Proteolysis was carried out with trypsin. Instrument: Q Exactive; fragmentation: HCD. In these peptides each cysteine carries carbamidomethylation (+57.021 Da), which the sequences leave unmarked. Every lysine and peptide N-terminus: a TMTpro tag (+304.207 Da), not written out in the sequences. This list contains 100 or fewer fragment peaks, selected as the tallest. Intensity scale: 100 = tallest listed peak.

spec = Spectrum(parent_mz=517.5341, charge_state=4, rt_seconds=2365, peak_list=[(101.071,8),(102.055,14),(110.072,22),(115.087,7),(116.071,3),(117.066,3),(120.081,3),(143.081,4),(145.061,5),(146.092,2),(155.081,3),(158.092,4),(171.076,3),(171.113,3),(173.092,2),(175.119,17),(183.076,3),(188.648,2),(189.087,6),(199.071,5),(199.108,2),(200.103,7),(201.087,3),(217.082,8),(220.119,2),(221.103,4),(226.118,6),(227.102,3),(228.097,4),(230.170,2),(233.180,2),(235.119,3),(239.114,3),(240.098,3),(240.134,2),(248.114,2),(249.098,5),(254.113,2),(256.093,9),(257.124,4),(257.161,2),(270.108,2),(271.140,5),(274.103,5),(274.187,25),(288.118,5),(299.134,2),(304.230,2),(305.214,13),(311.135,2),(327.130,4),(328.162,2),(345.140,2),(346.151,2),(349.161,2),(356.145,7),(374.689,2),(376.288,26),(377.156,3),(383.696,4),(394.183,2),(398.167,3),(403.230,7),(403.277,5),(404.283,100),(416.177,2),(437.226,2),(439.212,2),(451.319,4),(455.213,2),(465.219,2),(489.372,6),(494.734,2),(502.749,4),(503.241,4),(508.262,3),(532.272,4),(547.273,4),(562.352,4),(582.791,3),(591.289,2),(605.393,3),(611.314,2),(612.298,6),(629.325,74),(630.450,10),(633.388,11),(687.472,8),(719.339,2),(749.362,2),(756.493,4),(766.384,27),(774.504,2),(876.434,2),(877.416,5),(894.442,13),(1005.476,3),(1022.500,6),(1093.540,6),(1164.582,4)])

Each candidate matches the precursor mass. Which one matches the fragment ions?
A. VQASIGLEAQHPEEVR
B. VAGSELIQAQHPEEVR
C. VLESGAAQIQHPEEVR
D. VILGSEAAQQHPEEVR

It's D: VILGSEAAQQHPEEVR.

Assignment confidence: secure, 99%
Peaks accounted for: imm Q = 101.07, imm E = 102.06, imm H = 110.07, internal AA-CO = 115.09, internal GS-CO = 117.07, internal AA = 143.08, internal GS = 145.06, y1-NH3 = 158.09, internal LG = 171.11, internal EA-CO = 173.09, y1 = 175.12, internal EA-H2O = 183.08, internal SE-CO = 189.09, internal SE-H2O = 199.07, internal PE-CO = 199.11, internal AQ = 200.10, internal EA = 201.09, internal SE = 217.08, internal PE = 227.10, internal HP = 235.12, internal GSE-H2O = 256.09, internal QQ = 257.12, y2-NH3 = 257.16, internal SEA-H2O = 270.11, internal AAQ = 271.14, internal GSE = 274.10, y2 = 274.19, internal SEA = 288.12, intact tag = 305.21, internal AQQ = 328.16, internal GSEA = 345.14, internal PEE = 356.15, y6-H2O^2 = 374.69, a1 = 376.29, y6^2 = 383.70, internal QQH = 394.18, y3 = 403.23, b1 = 404.28, y7-NH3^2 = 439.21, internal PEEV = 455.21, internal AQQH = 465.22, a2 = 489.37, y8-H2O^2 = 502.75, y8-NH3^2 = 503.24, y4 = 532.27, y9^2 = 547.27, y10^2 = 582.79, y5-H2O = 611.31, y5-NH3 = 612.30, y5 = 629.33, b3 = 630.45, b4 = 687.47, y13^2 = 719.34, y6-NH3 = 749.36, b5-H2O = 756.49, y6 = 766.38, b5 = 774.50, y7-H2O = 876.43, y7-NH3 = 877.42, y7 = 894.44, y8-NH3 = 1005.48, y8 = 1022.50, y9 = 1093.54, y10 = 1164.58